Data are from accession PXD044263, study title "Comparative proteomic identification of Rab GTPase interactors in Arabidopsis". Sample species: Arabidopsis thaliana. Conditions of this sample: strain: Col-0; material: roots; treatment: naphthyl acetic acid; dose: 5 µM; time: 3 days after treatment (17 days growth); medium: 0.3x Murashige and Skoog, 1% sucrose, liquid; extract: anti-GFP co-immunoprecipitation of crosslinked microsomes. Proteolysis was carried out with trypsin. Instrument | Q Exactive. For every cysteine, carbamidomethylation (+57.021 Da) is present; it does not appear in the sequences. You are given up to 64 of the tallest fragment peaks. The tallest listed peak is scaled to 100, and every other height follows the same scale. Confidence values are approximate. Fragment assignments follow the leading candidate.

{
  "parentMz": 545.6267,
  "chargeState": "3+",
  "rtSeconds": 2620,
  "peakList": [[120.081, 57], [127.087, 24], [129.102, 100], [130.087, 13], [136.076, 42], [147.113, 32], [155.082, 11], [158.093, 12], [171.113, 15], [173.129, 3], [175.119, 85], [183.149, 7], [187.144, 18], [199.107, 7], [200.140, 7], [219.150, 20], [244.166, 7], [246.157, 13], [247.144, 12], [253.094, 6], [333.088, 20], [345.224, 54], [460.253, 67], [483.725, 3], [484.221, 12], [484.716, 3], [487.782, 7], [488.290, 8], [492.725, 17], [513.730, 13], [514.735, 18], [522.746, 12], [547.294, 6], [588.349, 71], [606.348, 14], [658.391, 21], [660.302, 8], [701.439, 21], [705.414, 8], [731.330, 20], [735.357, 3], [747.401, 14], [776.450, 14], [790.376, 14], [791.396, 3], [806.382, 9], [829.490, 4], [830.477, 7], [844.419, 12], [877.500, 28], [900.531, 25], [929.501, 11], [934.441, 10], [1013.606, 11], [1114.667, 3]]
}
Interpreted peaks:
y1 +R: 175.119
y3 +AV: 345.224
y4 +D: 460.253
y5 +K: 588.349
y6 +I: 701.439
y7 +Q: 829.490
y8 +A: 900.531
y9 +I: 1013.606
y10 +T: 1114.667
b2 +GP: 155.082
b8: 806.382
b9 +Q: 934.441
y1-NH3: 158.093
a2: 127.087
Possible identities: {"GPNDHTIAQIKDAVR": "99%"}
Modifications: none
Precursor mass error: +2.8 ppm
Share of listed intensity explained: 38%
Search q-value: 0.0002
Residues whose order the peaks leave open: G1-P2, N3-H5, A13-V14